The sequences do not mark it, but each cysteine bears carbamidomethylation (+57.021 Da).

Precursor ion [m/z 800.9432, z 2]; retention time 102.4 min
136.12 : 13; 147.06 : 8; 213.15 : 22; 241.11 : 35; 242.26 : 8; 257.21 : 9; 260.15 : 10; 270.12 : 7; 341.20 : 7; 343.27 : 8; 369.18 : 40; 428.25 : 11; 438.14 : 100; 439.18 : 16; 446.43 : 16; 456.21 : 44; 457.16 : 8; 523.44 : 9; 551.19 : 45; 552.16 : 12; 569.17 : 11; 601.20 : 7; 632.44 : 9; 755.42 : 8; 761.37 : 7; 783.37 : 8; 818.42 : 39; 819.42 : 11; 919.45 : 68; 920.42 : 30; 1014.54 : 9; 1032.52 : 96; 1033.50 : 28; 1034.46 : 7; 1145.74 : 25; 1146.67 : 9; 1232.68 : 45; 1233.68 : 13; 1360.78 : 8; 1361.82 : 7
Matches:
* (+26.02)-VDQSILTGESVSVLK - possible, 45%
* (+26.02)-VDQSILTGESVSVIK - possible, 45%
Leucine and isoleucine cannot be told apart here.
Peak assignments for the first candidate:
y1: 147.06
a2: 213.15
b2: 241.11
y2: 260.15
b3: 369.18
y4-H2O or a4: 428.25
b4-H2O: 438.14
y4: 446.43
b4: 456.21
b4 iso1: 457.16
b5-H2O: 551.19
b5: 569.17
y6: 632.44
a7: 755.42
y7: 761.37
b7: 783.37
y8: 818.42
y8 iso1: 819.42
y9: 919.45
y9 iso1: 920.42
y10-H2O: 1014.54
y10: 1032.52
y10 iso1: 1033.50
y11: 1145.74
y11 iso1: 1146.67
y12: 1232.68
y12 iso1: 1233.68
y13: 1360.78
y13 iso1: 1361.82

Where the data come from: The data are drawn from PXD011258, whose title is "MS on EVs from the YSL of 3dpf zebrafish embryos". Taxon: Danio rerio. Sample conditions: material: extracellular vesicles. Digestion: trypsin. MS2 spectra: HCD, acquired on LTQ Orbitrap. Low-resolution MS/MS; allow 0.5 m/z on fragment masses.